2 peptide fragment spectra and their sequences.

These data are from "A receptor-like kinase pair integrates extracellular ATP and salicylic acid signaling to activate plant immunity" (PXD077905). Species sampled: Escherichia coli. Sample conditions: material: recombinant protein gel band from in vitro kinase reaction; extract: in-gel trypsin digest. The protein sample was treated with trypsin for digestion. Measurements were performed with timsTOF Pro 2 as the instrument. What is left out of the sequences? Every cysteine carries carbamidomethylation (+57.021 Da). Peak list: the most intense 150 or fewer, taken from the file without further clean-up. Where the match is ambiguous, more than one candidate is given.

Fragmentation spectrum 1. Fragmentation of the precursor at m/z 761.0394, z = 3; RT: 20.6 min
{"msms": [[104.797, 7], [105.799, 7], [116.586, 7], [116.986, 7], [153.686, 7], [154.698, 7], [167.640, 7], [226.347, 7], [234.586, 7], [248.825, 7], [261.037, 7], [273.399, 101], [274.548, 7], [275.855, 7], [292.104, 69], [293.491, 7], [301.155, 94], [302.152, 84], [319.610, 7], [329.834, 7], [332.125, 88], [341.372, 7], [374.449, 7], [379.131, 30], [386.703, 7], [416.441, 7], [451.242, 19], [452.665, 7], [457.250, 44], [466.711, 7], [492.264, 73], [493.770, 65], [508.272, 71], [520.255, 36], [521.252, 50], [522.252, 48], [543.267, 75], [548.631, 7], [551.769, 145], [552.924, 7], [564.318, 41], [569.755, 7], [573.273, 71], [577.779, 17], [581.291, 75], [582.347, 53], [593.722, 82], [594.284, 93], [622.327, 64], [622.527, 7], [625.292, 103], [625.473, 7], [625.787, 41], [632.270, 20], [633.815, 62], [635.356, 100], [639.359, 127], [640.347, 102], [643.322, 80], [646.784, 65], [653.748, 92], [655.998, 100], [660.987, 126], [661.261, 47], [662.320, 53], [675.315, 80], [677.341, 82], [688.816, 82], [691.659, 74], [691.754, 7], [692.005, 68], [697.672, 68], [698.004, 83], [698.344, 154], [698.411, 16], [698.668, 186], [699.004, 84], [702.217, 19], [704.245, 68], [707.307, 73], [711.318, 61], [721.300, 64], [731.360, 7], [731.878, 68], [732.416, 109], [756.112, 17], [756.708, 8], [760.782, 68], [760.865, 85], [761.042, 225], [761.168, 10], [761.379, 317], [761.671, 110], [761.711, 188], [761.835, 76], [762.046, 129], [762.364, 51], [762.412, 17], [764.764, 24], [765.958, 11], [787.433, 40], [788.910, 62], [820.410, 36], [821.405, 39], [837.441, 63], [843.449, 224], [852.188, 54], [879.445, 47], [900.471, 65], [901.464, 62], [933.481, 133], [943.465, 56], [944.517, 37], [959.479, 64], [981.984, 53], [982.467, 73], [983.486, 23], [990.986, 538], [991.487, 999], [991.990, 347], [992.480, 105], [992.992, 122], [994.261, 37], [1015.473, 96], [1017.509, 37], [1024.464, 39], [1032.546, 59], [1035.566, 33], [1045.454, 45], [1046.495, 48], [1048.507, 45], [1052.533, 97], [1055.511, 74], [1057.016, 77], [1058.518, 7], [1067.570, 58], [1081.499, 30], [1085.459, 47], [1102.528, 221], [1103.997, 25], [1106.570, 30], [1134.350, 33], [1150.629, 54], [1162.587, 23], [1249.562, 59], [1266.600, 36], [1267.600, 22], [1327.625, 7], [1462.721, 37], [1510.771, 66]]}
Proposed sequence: TAQPGDHILVM[Oxidation]SN[Deamidated]GGFGGIHQK (very high, 98%)
What each peak is: {"991.487": "y19^2+i", "990.986": "y19^2", "991.990": "y19^2+2i", "761.379": "prec^3+i", "761.042": "prec^3", "843.449": "y8", "1102.528": "y11", "761.711": "prec^3+2i", "551.769": "y11^2", "933.481": "b9", "762.046": "prec^3+3i", "639.359": "y6", "625.292": "y12^2", "301.155": "b3", "581.291": "b11-H2O^2", "707.307": "b7", "982.467": "y19-NH3^2", "508.272": "b10-NH3^2", "900.471": "y9", "622.327": "y6-NH3", "633.815": "b12^2", "711.318": "b14-NH3^2", "1032.546": "b10", "1249.562": "y12", "582.347": "y5", "981.984": "y19-H2O^2", "1046.495": "y20-NH3^2", "820.410": "b8", "1266.600": "b12", "520.255": "internal PGDHI", "1267.600": "b12+i", "731.360": "y14^2"}

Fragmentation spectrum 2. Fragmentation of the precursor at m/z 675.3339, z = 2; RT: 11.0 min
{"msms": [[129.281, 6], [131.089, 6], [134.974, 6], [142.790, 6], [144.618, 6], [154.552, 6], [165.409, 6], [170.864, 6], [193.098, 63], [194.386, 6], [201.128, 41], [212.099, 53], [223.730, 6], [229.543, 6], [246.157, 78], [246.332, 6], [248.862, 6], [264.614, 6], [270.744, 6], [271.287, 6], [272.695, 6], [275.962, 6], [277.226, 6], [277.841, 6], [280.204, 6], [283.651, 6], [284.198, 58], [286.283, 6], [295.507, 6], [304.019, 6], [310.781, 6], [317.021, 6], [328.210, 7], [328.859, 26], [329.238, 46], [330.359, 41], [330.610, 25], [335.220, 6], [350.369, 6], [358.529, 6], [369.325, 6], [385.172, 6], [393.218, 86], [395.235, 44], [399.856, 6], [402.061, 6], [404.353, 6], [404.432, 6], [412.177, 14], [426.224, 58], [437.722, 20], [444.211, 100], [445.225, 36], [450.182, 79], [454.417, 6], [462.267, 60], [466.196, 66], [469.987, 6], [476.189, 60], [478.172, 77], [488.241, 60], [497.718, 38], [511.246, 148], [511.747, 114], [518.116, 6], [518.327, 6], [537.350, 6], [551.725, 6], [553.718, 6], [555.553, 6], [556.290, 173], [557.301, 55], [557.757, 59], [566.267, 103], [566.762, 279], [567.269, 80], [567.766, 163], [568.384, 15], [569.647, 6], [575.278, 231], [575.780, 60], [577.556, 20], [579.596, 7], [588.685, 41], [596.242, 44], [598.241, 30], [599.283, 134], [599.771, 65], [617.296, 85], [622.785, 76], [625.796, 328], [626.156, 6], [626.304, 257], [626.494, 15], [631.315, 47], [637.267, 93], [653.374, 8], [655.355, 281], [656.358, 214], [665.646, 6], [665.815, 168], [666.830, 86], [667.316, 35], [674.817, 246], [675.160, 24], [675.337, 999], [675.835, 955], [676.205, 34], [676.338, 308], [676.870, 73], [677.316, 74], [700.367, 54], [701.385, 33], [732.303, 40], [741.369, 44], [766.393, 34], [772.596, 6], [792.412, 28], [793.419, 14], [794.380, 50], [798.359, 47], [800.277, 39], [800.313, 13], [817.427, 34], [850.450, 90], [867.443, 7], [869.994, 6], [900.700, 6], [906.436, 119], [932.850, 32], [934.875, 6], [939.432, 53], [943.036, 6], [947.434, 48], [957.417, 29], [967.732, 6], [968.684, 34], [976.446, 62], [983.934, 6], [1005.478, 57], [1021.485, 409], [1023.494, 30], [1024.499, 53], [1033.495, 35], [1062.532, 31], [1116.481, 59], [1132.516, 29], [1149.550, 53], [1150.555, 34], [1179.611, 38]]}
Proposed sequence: VTQN[Deamidated]GGHVYFAR (very high, 99%)
What each peak is: {"675.337": "prec^2", "675.835": "prec^2+i", "1021.485": "y9", "625.796": "y11^2", "676.338": "prec^2+2i", "655.355": "y5", "566.762": "y10-NH3^2", "626.304": "y11^2+i", "575.278": "y10^2", "656.358": "y5+i", "556.290": "y4", "511.246": "y9^2", "511.747": "y9^2+i", "444.211": "b4", "393.218": "y3", "666.830": "prec-NH3^2", "617.296": "y11-NH3^2", "567.269": "y10-NH3^2+i", "246.157": "y2", "575.780": "y10^2+i", "939.432": "b9-H2O", "1149.550": "y10", "794.380": "b8", "445.225": "y8-NH3^2", "1150.555": "y10+i", "1132.516": "y10-NH3", "792.412": "y6", "793.419": "y6+i"}